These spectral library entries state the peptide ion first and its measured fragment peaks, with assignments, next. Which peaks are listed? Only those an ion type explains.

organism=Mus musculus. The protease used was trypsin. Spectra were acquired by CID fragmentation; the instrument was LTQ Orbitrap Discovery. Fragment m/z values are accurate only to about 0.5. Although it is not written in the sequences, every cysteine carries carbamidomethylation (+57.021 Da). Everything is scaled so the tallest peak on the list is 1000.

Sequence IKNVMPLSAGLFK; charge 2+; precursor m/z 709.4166
242.33; 35 [b2+]
356.21; 44 [b3+]
455.32; 72 [b4+]
464.30; 25 [y4+]
473.34; 42 [y9-H2O++]
535.51; 27 [y5+]
569.31; 49 [b5-NH3+]
586.37; 213 [b5+]
587.50; 53 [b5+ M+1]
622.42; 50 [y6+]
653.16; 159 [y12++]
814.49; 33 [y8-H2O+]
832.54; 1000 [y8+]
833.62; 260 [y8+ M+1]
945.53; 24 [y9-H2O+]
954.64; 22 [b9+]
963.50; 550 [y9+]
964.59; 161 [y9+ M+1]
1062.53; 189 [y10+]
1063.56; 60 [y10+ M+1]
1176.53; 581 [y11+]
1177.70; 243 [y11+ M+1]
1271.72; 49 [b12+]
Probability correct: 0.99

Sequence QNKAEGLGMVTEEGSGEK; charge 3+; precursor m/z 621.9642
456.52; 161 [b9-H2O++]
465.38; 226 [b9++]
468.40; 163 [y9++]
477.41; 239 [y5+]
514.80; 505 [b10++]
565.25; 236 [b11++]
606.37; 297 [y6+]
694.56; 376 [b13++]
723.15; 194 [b14++]
735.40; 359 [y7+]
736.37; 93 [y7+ M+1]
747.63; 463 [y15++]
766.50; 176 [b15++]
836.38; 1000 [y8+]
837.42; 213 [y8+ M+1]
859.31; 519 [b17++]
929.44; 95 [b9+]
935.45; 261 [y9+]
1028.59; 103 [b10+]
Probability correct: 0.99